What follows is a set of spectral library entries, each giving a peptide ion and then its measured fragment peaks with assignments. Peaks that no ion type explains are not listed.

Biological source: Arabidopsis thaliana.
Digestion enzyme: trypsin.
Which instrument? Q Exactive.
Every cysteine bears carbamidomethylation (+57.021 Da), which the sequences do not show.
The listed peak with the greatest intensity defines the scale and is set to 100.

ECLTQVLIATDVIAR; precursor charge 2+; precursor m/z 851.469
mass=175.120 RelativeIntensity=7 ion=y1
mass=215.139 RelativeIntensity=5 ion=internal LT
mass=230.116 RelativeIntensity=6 ion=internal TQ
mass=272.071 RelativeIntensity=21 ion=b2-H2O
mass=274.121 RelativeIntensity=4 ion=internal CL
mass=290.082 RelativeIntensity=33 ion=b2
mass=329.183 RelativeIntensity=6 ion=internal TQV
mass=359.240 RelativeIntensity=5 ion=y3
mass=385.154 RelativeIntensity=18 ion=b3-H2O
mass=403.165 RelativeIntensity=12 ion=b3
mass=458.309 RelativeIntensity=20 ion=y4
mass=486.205 RelativeIntensity=17 ion=b4-H2O
mass=504.217 RelativeIntensity=4 ion=b4
mass=573.338 RelativeIntensity=4 ion=y5
mass=614.255 RelativeIntensity=10 ion=b5-H2O
mass=674.382 RelativeIntensity=16 ion=y6
mass=713.329 RelativeIntensity=13 ion=b6-H2O
mass=745.424 RelativeIntensity=62 ion=y7
mass=858.510 RelativeIntensity=63 ion=y8
mass=971.593 RelativeIntensity=100 ion=y9
mass=1070.657 RelativeIntensity=50 ion=y10
mass=1181.680 RelativeIntensity=4 ion=y11-NH3
mass=1198.724 RelativeIntensity=31 ion=y11
mass=1299.770 RelativeIntensity=33 ion=y12
mass=1412.870 RelativeIntensity=6 ion=y13
Probability correct: 99%

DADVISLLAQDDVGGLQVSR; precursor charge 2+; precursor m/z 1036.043
mass=129.103 RelativeIntensity=27 ion=internal VG-CO
mass=157.097 RelativeIntensity=6 ion=internal VG
mass=159.077 RelativeIntensity=6 ion=a2
mass=175.120 RelativeIntensity=21 ion=y1
mass=185.166 RelativeIntensity=8 ion=internal VI-CO
mass=200.139 RelativeIntensity=6 ion=internal QV-CO
mass=201.125 RelativeIntensity=11 ion=internal IS
mass=213.162 RelativeIntensity=9 ion=internal VI
mass=228.136 RelativeIntensity=9 ion=internal QV
mass=244.094 RelativeIntensity=6 ion=internal QD
mass=262.153 RelativeIntensity=30 ion=y2
mass=302.100 RelativeIntensity=51 ion=b3
mass=361.219 RelativeIntensity=8 ion=y3
mass=373.172 RelativeIntensity=21 ion=a4
mass=401.169 RelativeIntensity=50 ion=b4
mass=489.282 RelativeIntensity=9 ion=y4
mass=514.252 RelativeIntensity=8 ion=b5
mass=583.275 RelativeIntensity=40 ion=b6-H2O
mass=601.283 RelativeIntensity=10 ion=b6
mass=659.379 RelativeIntensity=8 ion=y6
mass=696.359 RelativeIntensity=27 ion=b7-H2O
mass=714.367 RelativeIntensity=7 ion=b7
mass=716.413 RelativeIntensity=44 ion=y7
mass=815.477 RelativeIntensity=41 ion=y8
mass=827.461 RelativeIntensity=7 ion=b8
mass=930.498 RelativeIntensity=29 ion=y9
mass=1045.549 RelativeIntensity=42 ion=y10
mass=1173.597 RelativeIntensity=47 ion=y11
mass=1227.594 RelativeIntensity=12 ion=y12-NH3
mass=1244.630 RelativeIntensity=100 ion=y12
mass=1357.710 RelativeIntensity=51 ion=y13
mass=1470.779 RelativeIntensity=21 ion=y14
mass=1557.844 RelativeIntensity=52 ion=y15
mass=1670.877 RelativeIntensity=9 ion=y16
Probability correct: 99%